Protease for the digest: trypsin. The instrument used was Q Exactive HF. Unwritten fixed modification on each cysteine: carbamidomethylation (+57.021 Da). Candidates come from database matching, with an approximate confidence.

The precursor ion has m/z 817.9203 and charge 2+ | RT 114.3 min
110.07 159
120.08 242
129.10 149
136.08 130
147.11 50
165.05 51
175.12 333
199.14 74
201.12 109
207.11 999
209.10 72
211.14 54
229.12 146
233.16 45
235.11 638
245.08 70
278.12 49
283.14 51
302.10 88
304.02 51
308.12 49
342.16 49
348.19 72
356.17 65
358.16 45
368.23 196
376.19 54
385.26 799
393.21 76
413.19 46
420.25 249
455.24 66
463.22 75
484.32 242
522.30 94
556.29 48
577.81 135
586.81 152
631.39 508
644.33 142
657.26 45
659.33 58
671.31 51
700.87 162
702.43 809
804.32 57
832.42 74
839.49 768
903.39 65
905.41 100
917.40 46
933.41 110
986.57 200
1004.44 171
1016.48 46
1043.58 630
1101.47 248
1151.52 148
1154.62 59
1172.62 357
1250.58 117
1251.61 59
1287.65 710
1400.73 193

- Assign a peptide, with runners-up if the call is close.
  1. SFIDEGFHAFVPLR (very high)

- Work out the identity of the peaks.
  imm(H) 110.07, imm(F) 120.08, y1 175.12, internal ID-CO 201.12, a2 207.11, internal HA 209.10, internal PL 211.14, internal ID 229.12, b2 235.11, internal DE 245.08, internal DEG 302.10, internal GFH 342.16, b3 348.19, internal FHA 356.17, internal IDE 358.16, y3-NH3 368.23, internal FID 376.19, y3 385.26, internal GFHA 413.19, y7++ 420.25, internal HAFV 455.24, b4 463.22, y4 484.32, y9++ 522.30, y10-H2O++ 577.81, y10++ 586.81, y5 631.39, y11++ 644.33, y12++ 700.87, y6 702.43, y7 839.49, a8 905.41, b8 933.41, b9 1004.44, y9 1043.58, b10 1151.52, y10-H2O 1154.62, y10 1172.62, b11 1250.58, y11 1287.65, y12 1400.73

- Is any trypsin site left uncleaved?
  None.